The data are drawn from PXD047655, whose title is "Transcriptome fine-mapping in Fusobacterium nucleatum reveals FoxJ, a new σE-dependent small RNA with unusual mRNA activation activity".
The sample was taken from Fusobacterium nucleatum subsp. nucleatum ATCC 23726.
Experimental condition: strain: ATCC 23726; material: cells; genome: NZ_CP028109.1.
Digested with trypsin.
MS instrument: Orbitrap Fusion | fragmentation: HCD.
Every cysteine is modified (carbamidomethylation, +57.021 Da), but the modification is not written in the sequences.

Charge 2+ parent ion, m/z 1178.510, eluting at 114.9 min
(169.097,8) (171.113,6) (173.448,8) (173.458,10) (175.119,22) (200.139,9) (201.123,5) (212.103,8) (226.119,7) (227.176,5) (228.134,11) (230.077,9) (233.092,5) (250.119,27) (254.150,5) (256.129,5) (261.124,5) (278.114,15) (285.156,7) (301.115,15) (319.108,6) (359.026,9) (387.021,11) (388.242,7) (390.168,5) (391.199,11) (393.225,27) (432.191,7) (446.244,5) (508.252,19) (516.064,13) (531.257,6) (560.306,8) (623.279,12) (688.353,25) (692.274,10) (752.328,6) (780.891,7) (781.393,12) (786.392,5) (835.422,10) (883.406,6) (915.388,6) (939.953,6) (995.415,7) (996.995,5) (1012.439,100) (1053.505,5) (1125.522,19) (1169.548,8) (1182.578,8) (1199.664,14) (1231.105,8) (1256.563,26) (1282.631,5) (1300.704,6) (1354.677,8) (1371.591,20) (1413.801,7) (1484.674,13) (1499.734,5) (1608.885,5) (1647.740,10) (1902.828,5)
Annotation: {"175.119": "y1", "393.225": "y3", "508.252": "y4", "623.279": "y5", "752.328": "y6", "915.388": "y7", "1012.439": "y8", "1125.522": "y9", "1256.563": "y10", "1371.591": "y11", "1484.674": "y12", "1647.740": "y13", "278.114": "b2", "391.199": "b3", "995.415": "y8-17", "692.274": "b6-17", "250.119": "a2", "171.113": "LG internal", "261.124": "PY internal", "285.156": "LGN internal", "319.108": "GNM(ox) internal", "390.168": "PYE internal", "432.191": "LGNM(ox) internal"}
Sequence: NYLGNM(ox)YLDMLPYEDDFAR - 90%
Bond coverage: 14 of 18 | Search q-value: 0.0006 | Organism: Fusobacterium nucleatum | Order taken from the database: N1-Y2, G4-M6, F17-A18